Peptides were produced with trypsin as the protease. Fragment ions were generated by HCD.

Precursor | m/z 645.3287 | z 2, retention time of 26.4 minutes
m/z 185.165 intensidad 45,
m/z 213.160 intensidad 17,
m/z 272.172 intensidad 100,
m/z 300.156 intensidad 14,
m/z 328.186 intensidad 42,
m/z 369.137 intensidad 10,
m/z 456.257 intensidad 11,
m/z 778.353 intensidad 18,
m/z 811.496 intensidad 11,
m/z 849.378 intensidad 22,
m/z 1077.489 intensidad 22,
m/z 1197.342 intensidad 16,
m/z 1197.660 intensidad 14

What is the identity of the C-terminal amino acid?
Arginine, symbol R.

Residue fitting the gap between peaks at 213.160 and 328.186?
Difference 115.026, in line with aspartate (D) (residue mass 115.027).

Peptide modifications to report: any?
None.

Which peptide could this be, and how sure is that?
LVDLAYNNDPR
Confidence: very high, 99%

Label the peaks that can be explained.
ion	m/z
a2	185.17
b2	213.16
y2	272.17
DLA internal	300.16
b3	328.19
y6	778.35
y7	849.38
y9	1077.49

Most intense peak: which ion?
The annotation at m/z 272.172 is y2, which stands for the last 2 residues (PR), charge 1+.

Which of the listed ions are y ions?
y2, y6, y7 and y9.

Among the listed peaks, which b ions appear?
b2 and b3.